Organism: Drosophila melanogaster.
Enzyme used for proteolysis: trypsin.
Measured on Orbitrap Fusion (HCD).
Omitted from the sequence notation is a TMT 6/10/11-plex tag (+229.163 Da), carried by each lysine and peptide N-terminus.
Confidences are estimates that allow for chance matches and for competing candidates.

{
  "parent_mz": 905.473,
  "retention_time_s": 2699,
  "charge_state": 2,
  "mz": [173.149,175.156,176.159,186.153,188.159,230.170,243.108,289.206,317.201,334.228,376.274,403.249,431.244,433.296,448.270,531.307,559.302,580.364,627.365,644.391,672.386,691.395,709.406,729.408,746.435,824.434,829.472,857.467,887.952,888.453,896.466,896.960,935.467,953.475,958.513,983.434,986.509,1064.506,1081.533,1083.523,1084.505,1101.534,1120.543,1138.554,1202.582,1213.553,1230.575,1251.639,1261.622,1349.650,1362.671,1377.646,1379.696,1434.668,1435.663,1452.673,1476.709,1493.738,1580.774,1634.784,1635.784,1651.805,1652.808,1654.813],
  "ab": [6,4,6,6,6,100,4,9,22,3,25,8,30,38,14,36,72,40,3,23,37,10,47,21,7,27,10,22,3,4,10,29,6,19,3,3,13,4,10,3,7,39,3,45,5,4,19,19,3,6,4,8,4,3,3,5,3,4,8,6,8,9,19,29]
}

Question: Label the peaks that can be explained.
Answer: intact tag at 230.170; NQ internal at 243.108; a1 at 289.206; b1 at 317.201; y1 at 376.274; a2 at 403.249; b2 at 431.244; y2 at 433.296; a3 at 531.307; b3 at 559.302; y3 at 580.364; a4 at 644.391; b4 at 672.386; y4-H2O at 691.395; y4 at 709.406; b5 at 729.408; y5 at 824.434; a6 at 829.472; b6 at 857.467; p-H2O^2 at 896.466; p-NH3^2 at 896.960; y6-H2O at 935.467; y6 at 953.475; a7 at 958.513; b7 at 986.509; y7-NH3 at 1064.506; y7 at 1081.533; b8-H2O at 1083.523; b8-NH3 at 1084.505; b8 at 1101.534; y8-H2O at 1120.543; y8 at 1138.554; a9 at 1202.582; b9-NH3 at 1213.553; b9 at 1230.575; y9 at 1251.639; a10 at 1349.650; y10-NH3 at 1362.671; b10 at 1377.646; y10 at 1379.696; b11 at 1434.668; b11 13C at 1435.663; y11-NH3 at 1476.709; y11 at 1493.738

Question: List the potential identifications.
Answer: SNQLGQEDEFGK
Posterior probability: 0.99

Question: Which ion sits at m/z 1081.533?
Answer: It is y7 at m/z 1081.533: the last 7 residues (QEDEFGK), charge 1+.

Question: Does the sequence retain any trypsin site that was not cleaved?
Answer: The peptide contains none.

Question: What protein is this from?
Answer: Probable cytochrome P450 4ac2 (Cyp4ac2, Q9VMS8), residues 273 to 284.

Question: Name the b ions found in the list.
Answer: b1, b2, b3, b4, b5, b6, b7, b8, b9, b10 and b11.